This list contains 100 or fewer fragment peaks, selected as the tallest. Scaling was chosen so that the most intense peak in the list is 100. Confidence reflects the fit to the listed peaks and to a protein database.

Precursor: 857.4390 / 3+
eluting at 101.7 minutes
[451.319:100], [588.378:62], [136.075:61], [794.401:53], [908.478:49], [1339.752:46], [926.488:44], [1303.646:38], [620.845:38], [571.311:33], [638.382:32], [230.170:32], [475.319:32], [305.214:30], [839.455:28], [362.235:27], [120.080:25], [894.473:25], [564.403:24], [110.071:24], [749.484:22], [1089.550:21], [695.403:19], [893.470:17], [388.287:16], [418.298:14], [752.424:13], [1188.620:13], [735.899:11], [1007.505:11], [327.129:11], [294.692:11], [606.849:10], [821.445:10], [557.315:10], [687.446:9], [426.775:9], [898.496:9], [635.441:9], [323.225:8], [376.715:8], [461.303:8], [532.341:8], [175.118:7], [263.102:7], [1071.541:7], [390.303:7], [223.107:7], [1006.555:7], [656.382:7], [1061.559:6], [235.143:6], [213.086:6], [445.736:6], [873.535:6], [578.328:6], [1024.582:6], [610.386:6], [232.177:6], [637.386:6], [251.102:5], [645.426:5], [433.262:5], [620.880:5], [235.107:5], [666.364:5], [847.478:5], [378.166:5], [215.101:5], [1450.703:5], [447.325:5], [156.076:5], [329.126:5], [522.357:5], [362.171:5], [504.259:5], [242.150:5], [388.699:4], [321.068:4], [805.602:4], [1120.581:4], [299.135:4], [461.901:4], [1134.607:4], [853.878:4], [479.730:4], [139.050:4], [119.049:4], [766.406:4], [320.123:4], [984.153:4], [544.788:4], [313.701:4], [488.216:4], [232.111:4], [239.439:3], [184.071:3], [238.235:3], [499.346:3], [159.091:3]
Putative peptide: (tmtpro)-GLYGGSSYVDFLC(cam)C(cam)VHK(tmtpro)
Estimated confidence: confident, 99%
Mass error: -0.1 ppm | Intensity explained: 55% | Cleavages seen: 16 of 16 | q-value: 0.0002 | From protein: SEC24 homolog D, COPII coat complex component (Sec24d, Q6NXL1) | Residues: 1009-1025 | Taxon: Mus musculus | Measured neutral mass: 2569.295 Da | Order taken from the database: none
Labelled peaks: [(110.071, "imm. H"), (120.080, "imm. F"), (136.075, "imm. Y"), (215.101, "int(VD)"), (223.107, "int(SY-CO)"), (235.107, "int(DF-CO)"), (251.102, "int(SY)"), (263.102, "int(DF)"), (294.692, "y2++"), (305.214, "cleaved tag"), (321.068, "int(C(cam)C(cam))"), (362.171, "int(VDF)"), (362.235, "b1"), (378.166, "int(YVD)"), (447.325, "a2"), (451.319, "y1"), (475.319, "b2"), (504.259, "y5++"), (588.378, "y2"), (610.386, "a3"), (638.382, "b3"), (687.446, "y3"), (695.403, "b4"), (752.424, "b5"), (821.445, "b6-H2O"), (839.455, "b6"), (847.478, "y4"), (898.496, "a7"), (908.478, "b7-H2O"), (926.488, "b7"), (1007.505, "y5"), (1061.559, "a8"), (1071.541, "b8-H2O"), (1089.550, "b8"), (1120.581, "y6"), (1188.620, "b9"), (1303.646, "b10"), (1450.703, "b11")]
Likely co-fragmented peptide: (tmtpro)-IC(cam)SEVLQMEPDNVNALK(tmtpro), 3+, precursor 856.79. Ions: y2 564.403, b2 578.328, y3 635.441, y4 749.484, b4 794.401, b5 893.470, b6 1006.555, b7 1134.607

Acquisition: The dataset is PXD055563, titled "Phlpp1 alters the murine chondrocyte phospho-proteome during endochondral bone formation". Sample organism: Mus musculus. Sample conditions: material: chondrocytes; extract: total protein (unenriched); fraction: 03. Enzyme: trypsin. Mass spectrometer used: Orbitrap Fusion Lumos.